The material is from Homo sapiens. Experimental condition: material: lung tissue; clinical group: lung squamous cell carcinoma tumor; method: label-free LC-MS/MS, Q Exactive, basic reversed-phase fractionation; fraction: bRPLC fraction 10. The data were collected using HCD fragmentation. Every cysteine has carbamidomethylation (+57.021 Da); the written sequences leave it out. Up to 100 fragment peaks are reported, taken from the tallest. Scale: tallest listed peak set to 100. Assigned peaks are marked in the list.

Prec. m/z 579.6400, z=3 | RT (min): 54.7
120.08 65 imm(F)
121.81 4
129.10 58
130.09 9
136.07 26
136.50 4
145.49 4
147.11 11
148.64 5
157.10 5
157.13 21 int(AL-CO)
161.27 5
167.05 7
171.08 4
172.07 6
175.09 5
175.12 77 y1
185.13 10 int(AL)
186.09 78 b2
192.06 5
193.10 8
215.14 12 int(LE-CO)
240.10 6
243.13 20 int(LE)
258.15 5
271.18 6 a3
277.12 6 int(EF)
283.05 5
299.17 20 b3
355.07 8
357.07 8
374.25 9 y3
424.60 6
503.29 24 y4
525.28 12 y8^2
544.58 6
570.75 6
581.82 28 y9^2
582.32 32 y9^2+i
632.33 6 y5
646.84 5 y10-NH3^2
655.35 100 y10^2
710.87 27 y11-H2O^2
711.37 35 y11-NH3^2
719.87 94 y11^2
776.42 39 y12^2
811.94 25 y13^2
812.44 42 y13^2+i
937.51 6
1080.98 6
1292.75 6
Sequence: (carb)-AALEFLNRFEEAKR
Match probability: 99%
Other contenders: none
Modified residues: carbamylation on the N-terminus
Formula: C77H121N23O23
Calculated monoisotopic mass: 1735.9006 Da
Intensity explained: 77%
Bond coverage: 10 of 13
Organism: Homo sapiens
Precursor neutral mass: 1735.898 Da